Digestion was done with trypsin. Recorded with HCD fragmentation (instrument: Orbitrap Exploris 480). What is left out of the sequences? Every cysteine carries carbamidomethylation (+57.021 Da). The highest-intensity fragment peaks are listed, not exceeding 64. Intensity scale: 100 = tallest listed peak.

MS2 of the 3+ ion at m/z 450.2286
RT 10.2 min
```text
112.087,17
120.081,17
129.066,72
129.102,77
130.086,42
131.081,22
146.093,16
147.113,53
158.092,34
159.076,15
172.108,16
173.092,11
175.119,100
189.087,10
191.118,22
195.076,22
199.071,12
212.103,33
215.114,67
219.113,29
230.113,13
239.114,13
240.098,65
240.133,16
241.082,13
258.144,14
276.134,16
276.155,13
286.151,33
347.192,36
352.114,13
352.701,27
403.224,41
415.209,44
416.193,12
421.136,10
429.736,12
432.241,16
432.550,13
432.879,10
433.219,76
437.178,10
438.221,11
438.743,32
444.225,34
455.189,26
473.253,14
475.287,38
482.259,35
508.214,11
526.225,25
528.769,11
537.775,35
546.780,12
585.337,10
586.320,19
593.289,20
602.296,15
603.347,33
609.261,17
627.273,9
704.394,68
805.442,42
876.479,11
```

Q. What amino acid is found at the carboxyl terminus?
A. K (lysine).

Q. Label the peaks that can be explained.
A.
  147.113 y1
  276.155 y2
  347.192 y3
  475.287 y4
  603.347 y5
  704.394 y6
  352.701 y6 2+
  805.442 y7
  403.224 y7 2+
  876.479 y8
  438.743 y8 2+
  482.259 y9 2+
  546.780 y10 2+
  129.102 y1-H2O
  130.086 y1-NH3
  258.144 y2-H2O
  585.337 y5-H2O
  586.320 y5-NH3
  429.736 y8-H2O 2+
  473.253 y9-H2O 2+
  537.775 y10-H2O 2+
  602.296 y11-NH3 2+
  239.114 b2-H2O
  240.098 b2-NH3
  455.189 b4-H2O
  526.225 b5-H2O
  627.273 b6-H2O
  444.225 parent-H2O 3+
  131.081 SA-CO internal
  159.076 SA internal
  173.092 AT internal
  212.103 TQ-H2O internal
  230.113 TQ internal

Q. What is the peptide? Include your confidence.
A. QQESATTQKAEK, probability 99%

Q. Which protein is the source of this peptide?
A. Rhodopsin (RHO, P02699), residues 237 to 248.

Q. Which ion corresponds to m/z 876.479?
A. m/z: 876.479 | Ion: y8 | Description: the last 8 residues (ATTQKAEK), charge 1+